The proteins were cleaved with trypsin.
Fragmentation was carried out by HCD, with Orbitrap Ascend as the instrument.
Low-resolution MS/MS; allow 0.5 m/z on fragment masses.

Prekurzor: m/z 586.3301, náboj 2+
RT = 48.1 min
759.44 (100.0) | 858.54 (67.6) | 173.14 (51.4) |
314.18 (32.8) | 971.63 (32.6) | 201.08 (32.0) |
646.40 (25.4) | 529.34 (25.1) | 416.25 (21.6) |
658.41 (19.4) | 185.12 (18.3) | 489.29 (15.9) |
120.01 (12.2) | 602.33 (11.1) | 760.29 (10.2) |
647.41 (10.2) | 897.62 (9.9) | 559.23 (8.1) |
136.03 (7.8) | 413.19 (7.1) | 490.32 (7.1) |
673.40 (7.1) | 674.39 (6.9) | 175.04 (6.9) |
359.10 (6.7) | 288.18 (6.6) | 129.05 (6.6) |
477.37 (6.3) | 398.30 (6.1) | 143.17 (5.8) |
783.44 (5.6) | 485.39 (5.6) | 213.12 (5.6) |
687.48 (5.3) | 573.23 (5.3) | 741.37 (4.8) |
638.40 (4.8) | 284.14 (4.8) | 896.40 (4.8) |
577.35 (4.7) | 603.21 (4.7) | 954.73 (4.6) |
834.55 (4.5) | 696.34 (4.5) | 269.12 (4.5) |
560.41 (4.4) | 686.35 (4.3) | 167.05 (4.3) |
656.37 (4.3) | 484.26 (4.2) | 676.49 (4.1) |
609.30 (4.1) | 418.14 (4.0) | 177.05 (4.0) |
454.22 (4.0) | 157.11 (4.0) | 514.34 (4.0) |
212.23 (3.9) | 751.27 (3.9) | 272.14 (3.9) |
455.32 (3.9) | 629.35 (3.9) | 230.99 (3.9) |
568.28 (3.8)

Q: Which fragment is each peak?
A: 185.12: y1; 272.14: y2; 359.10: y3; 416.25: y4; 529.34: y5; 658.41: y6; 759.44: y7; 858.54: y8; 971.63: y9; 201.08: b2; 314.18: b3; 514.34: b5; 398.30: y4-H2O; 741.37: y7-H2O; 173.14: a2; 760.29: y7 M+1

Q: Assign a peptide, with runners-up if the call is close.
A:
1) SLLVTELGSSR[Label:13C(6)15N(4)], confident